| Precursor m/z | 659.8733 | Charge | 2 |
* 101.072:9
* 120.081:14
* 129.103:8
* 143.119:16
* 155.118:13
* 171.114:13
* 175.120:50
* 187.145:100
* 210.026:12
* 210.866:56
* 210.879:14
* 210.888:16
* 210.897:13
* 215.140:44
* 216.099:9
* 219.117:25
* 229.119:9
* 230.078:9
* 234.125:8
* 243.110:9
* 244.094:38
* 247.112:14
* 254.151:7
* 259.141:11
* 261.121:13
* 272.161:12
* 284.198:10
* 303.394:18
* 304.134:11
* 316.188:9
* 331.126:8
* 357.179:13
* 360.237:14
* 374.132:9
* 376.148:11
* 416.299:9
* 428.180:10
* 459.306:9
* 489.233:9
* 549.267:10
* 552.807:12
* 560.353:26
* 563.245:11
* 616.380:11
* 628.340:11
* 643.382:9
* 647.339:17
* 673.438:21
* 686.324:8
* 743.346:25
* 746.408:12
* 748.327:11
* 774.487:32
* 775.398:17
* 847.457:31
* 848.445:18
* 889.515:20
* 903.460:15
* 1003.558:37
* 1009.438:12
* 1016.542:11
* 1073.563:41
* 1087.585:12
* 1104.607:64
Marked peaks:
175.120: y1
187.145: a2
215.140: b2
316.188: b3
331.126: internal TND
360.237: y3
459.306: y4
552.807: y10++
560.353: y5
673.438: y6
774.487: y7
889.515: y8
1003.558: y9
1087.585: y10-NH3
1104.607: y10
Candidates:
1. TLTNDTLTVGKR [secure, 99%]
Mods: none
Formula: C55H99N17O20
Calculated mass: 1317.7252 Da
Error: +5.2 ppm
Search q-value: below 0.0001
Apparently also in the isolation window: SGDNVTVSVENAK/2 at m/z 660.33, with b4 374.132, y6 647.339, y7 746.408, y8 847.457

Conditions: The specimen is from Drosophila melanogaster. Peptides were generated by digestion with trypsin. Precursor fragmentation: HCD.